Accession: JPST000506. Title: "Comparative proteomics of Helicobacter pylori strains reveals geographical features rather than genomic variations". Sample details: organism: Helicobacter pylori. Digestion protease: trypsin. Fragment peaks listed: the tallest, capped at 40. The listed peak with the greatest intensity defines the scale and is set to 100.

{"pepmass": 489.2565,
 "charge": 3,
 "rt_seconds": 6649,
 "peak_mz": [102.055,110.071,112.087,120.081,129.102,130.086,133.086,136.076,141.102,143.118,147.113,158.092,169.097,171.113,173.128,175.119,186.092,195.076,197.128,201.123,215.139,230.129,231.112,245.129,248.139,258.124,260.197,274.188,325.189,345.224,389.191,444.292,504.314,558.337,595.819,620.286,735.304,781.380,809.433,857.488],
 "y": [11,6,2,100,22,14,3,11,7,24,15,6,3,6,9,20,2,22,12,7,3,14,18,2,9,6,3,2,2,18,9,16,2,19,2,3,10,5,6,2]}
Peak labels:
175.119  y1
345.224  y3
444.292  y4
558.337  y5
857.488  y7
595.819  y10(2+)
158.092  y1-NH3
258.124  b2-H2O
248.139  a2
143.118  internal-GL-CO
171.113  internal-GL
102.055  Imm-E
112.087  Imm-R-NH3
120.081  Imm-F
Proposed peptides:
1. QFFGENK[Carbamidomethyl]NVGLR [60%]
2. QFFGE[Carbamidomethyl]NKNVGLR [10%]
The doubt is over which residue is modified.
Neutral mass: 1464.748 Da